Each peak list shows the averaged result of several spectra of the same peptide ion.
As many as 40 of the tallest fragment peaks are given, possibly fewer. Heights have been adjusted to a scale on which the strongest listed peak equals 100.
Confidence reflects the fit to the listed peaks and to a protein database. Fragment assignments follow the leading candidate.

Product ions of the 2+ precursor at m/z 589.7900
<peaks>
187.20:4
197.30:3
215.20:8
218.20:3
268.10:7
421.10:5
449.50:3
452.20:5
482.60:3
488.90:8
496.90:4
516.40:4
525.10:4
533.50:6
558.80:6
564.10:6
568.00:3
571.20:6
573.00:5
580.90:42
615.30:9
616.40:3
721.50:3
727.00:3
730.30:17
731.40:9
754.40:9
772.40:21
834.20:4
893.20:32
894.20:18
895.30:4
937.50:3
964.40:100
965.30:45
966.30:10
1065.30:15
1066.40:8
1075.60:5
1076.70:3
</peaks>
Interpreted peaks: 218.20 y(2) +AK, 452.20 y(4) +SF, 615.30 y(5) +Y, 730.30 y(6) +D, 893.20 y(7) +Y, 964.40 y(8) +A, 482.60 y(8)^2, 1065.30 y(9) +T, 533.50 y(9)^2, 215.20 b(2) +IT, 564.10 b(5) +AYD, 268.10 b(3)-18, 187.20 a(2), 421.10 a(4), 580.90 precursor-18^2, 616.40 y(5) M+1, 731.40 y(6) M+1, 894.20 y(7) M+1, 965.30 y(8) M+1, 1066.40 y(9) M+1
Call: ITAYDYSFAK [very strong, 99%]
PTMs: none; Chemical formula: C56H79N11O17; Theoretical neutral mass: 1177.5655 Da; Bond coverage: 7 of 9; Source protein: 3-methyl-2-oxobutanoate hydroxymethyltransferase (panB, P31057)

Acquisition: The sample analysed here came from Escherichia coli. Fragmentation: CID. MS2 resolution: low (0.5 m/z tolerance).